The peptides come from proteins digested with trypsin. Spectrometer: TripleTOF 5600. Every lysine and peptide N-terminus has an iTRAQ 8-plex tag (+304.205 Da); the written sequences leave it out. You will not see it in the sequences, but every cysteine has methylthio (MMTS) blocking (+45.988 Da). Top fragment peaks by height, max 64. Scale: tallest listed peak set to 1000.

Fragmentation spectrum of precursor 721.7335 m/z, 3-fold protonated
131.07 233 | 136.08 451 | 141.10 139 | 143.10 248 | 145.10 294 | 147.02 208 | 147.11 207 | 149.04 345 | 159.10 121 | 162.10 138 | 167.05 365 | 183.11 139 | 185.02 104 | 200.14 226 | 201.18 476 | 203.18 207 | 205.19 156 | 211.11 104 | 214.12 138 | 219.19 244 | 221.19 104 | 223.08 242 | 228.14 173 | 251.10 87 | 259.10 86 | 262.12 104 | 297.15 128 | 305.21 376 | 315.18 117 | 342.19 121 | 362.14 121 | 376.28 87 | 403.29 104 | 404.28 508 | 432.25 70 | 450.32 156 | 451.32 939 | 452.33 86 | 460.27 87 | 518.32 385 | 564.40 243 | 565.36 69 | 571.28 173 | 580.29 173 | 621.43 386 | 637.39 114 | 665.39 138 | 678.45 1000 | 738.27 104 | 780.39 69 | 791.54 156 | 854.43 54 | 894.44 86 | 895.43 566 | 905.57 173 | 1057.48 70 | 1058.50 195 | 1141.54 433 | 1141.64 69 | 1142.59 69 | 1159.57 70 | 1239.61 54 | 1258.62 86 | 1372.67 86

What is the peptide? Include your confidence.
VNFDDYTVNLGGLK
Posterior probability: 0.99

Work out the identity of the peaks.
* 678.45 = y4
* 451.32 = y1
* 895.43 = b5
* 404.28 = b1
* 136.08 = imm(Y)
* 1141.54 = b7-H2O
* 621.43 = y3
* 518.32 = b2
* 305.21 = cleaved tag
* 564.40 = y2
* 1058.50 = b6
* 905.57 = y6
* 791.54 = y5
* 665.39 = b3
* 637.39 = a3
* 376.28 = a1
* 1372.67 = b9
* 1258.62 = b8
* 1159.57 = b7

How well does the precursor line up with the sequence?
The expected m/z is 721.7350, making the error -2.1 ppm.

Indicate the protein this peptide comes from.
Glutamine--fructose-6-phosphate aminotransferase [isomerizing] 1 (GFPT1, Q06210), residues 362 to 375.

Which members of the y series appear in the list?
y1, y2, y3, y4, y5 and y6.

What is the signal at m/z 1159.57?
That peak, m/z 1159.57, is b7: the first 7 residues (VNFDDYT), charge 1+.